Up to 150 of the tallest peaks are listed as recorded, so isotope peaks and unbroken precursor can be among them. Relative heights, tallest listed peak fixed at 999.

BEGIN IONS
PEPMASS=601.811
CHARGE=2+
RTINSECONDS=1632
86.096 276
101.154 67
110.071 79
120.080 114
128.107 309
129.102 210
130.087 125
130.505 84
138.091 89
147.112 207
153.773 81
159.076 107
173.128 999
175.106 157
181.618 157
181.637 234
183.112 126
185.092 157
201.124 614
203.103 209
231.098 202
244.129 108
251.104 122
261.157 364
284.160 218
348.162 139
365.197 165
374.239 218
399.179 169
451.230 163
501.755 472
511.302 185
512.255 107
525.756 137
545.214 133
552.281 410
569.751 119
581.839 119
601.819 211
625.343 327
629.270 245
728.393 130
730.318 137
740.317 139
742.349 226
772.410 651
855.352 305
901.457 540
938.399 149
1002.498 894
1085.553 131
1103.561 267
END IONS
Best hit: VTTEFNHINK
Reliability: 99%
Molecular formula: C53H83N15O17
Monoisotopic mass: 1201.6091 Da
Intensity explained: 69%
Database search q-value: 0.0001
Precursor neutral mass: 1201.607 Da
Annotation: 147.112 y1 +K; 261.157 y2 +N; 374.239 y3 +I; 511.302 y4 +H; 625.343 y5 +N; 772.410 y6 +F; 901.457 y7 +E; 451.230 y7^2; 1002.498 y8 +T; 501.755 y8^2; 1103.561 y9 +T; 552.281 y9^2; 201.124 b2 +VT; 129.102 y1-H2O; 130.087 y1-NH3; 244.129 y2-NH3; 1085.553 y9-H2O; 183.112 b2-H2O; 284.160 b3-H2O; 173.128 a2; 185.092 internal TT-H2O; 203.103 internal TT; 231.098 internal TE; 399.179 internal FNH; 86.096 immonium L/I; 110.071 immonium H; 120.080 immonium F

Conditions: Organism of origin: Arabidopsis thaliana. Recorded for this sample: genotype: DCS2 overexpression (YFP tag); treatment: immunoprecipitation bait DCS2 (YFP tag). Proteins were digested with trypsin. For these measurements the instrument was Orbitrap Fusion and fragmentation was done by HCD.